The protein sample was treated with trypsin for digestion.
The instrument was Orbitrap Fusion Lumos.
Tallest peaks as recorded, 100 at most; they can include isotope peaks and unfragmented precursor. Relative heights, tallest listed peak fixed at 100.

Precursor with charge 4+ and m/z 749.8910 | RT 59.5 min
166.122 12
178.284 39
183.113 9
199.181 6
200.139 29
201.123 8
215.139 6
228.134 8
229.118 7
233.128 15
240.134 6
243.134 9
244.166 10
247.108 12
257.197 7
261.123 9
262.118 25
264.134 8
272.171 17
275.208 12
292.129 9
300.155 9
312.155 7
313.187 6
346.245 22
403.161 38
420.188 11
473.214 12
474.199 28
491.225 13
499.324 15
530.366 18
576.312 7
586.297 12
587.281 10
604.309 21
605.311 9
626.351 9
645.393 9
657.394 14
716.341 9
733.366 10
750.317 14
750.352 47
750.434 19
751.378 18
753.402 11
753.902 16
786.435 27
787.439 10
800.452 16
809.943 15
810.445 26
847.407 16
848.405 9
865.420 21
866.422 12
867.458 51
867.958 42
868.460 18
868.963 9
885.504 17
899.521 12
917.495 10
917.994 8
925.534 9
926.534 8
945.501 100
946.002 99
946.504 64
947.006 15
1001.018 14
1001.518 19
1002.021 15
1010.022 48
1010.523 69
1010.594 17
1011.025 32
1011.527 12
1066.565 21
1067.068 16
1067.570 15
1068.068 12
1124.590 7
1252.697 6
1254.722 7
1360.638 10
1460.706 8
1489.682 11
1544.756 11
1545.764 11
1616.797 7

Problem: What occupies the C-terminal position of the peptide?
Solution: K, lysine.

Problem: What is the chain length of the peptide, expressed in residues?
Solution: The peptide is 26 residues long.

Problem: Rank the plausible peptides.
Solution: {"QYQALFNLEGVDLEFRDEALDAIAKK": "99%"}

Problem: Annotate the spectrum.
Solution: 200.14 (internal AK), 201.12 (internal DL-28), 215.14 (internal LE-28), 228.13 (internal NL), 229.12 (internal DL), 243.13 (internal LE), 257.20 (y2-18), 262.12 (internal FN), 264.13 (a2), 275.21 (y2), 292.13 (b2), 300.16 (internal LEG), 313.19 (internal QAL), 346.25 (y3), 403.16 (b3-17), 420.19 (b3), 473.21 (b4-18), 474.20 (b4-17), 491.23 (b4), 530.37 (y5), 576.31 (a5), 586.30 (b5-18), 587.28 (b5-17), 604.31 (b5), 605.31 (b5 13C), 645.39 (y6), 733.37 (b6-18), 753.40 (y13(2+)), 753.90 (y13(2+) 13C), 809.94 (y14(2+)), 810.45 (y14(2+) 13C), 847.41 (b7-18), 848.41 (b7-18 13C), 865.42 (b7), 866.42 (b7 13C), 867.46 (y15(2+)), 867.96 (y15(2+) 13C), 868.46 (y15(2+) 13C2), 868.96 (y15(2+) 13C3), 945.50 (y17(2+)), 946.00 (y17(2+) 13C), 946.50 (y17(2+) 13C2), 947.01 (y17(2+) 13C3), 1001.02 (y18-18(2+)), 1001.52 (y18-17(2+)), 1002.02 (y18-17(2+) 13C), 1010.02 (y18(2+)), 1010.52 (y18(2+) 13C), 1011.03 (y18(2+) 13C2), 1011.53 (y18(2+) 13C3), 1066.57 (y19(2+)), 1067.07 (y19(2+) 13C), 1067.57 (y19(2+) 13C2), 1068.07 (y19(2+) 13C3)

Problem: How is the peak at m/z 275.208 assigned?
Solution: mz=275.208; ion=y2; description=the last 2 residues (KK), charge 1+

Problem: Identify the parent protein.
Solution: ATP-dependent Clp protease ATP-binding subunit ClpX (clpX, P0A6H3), residues 336 to 361.

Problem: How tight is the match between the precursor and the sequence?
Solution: The calculated m/z comes out at 749.8896, for an error of +1.9 ppm.

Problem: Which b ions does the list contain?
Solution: b2, b3, b4, b5 and b7.